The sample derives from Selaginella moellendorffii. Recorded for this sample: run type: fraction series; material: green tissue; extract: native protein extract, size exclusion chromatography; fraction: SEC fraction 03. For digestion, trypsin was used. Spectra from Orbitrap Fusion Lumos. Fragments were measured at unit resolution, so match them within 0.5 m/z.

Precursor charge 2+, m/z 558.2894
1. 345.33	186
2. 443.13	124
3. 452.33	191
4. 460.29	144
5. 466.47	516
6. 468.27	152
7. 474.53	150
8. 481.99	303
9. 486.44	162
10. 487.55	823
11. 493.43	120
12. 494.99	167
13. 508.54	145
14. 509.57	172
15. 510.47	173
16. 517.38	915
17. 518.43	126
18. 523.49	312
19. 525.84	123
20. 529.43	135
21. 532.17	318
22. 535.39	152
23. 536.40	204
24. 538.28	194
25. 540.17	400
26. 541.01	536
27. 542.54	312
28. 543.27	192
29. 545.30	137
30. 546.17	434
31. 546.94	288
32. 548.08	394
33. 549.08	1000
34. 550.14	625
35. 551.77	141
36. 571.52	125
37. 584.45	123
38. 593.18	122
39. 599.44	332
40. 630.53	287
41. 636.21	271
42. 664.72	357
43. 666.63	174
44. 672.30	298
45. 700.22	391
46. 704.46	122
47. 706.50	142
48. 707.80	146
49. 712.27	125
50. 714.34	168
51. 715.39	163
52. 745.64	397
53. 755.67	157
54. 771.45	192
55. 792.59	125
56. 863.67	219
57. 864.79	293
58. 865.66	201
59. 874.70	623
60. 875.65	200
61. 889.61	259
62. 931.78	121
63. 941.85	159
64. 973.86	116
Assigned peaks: {"precursor-H2O^2": 549.08, "y5": 517.38, "y9^2": 487.55, "y8": 874.70, "y7": 745.64, "b6": 599.44, "y6": 630.53, "y8 isotope": 875.65, "b8": 771.45, "y3": 345.33, "b5": 486.44, "y4": 460.29, "y5 isotope": 518.43}
Proposed peptide: AAVEDIGDGIR
Chance of being right: 0.99
Molecular formula: C46H78N14O18
Theoretical neutral mass: 1114.5619 Da
Precursor mass error: +2.1 ppm
Explained intensity: 32%
Precursor neutral mass: 1114.564 Da
Order not shown by the fragments: G9-R11